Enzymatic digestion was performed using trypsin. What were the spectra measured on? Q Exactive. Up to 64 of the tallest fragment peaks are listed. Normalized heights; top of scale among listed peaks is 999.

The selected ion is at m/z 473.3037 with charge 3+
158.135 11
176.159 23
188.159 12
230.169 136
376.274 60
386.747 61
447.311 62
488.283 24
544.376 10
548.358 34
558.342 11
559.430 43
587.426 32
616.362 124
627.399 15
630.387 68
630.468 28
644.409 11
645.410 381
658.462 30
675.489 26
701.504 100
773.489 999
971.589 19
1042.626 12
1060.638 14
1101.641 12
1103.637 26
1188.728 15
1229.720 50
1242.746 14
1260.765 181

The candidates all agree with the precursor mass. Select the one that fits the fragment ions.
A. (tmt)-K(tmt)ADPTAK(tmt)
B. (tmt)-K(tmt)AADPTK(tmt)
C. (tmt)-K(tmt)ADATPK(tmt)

(tmt)-K(tmt)ADPTAK(tmt) (A). How many b and y ions match? 9 for A, 4 for B and 6 for C.

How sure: near certain, 99%
Annotated peaks:
* 230.169 = cleaved tag
* 376.274 = y1
* 447.311 = y2
* 548.358 = y3
* 559.430 = a1
* 587.426 = b1
* 627.399 = y4-H2O
* 630.468 = a2
* 645.410 = y4
* 658.462 = b2
* 773.489 = b3
* 971.589 = b5
* 1042.626 = b6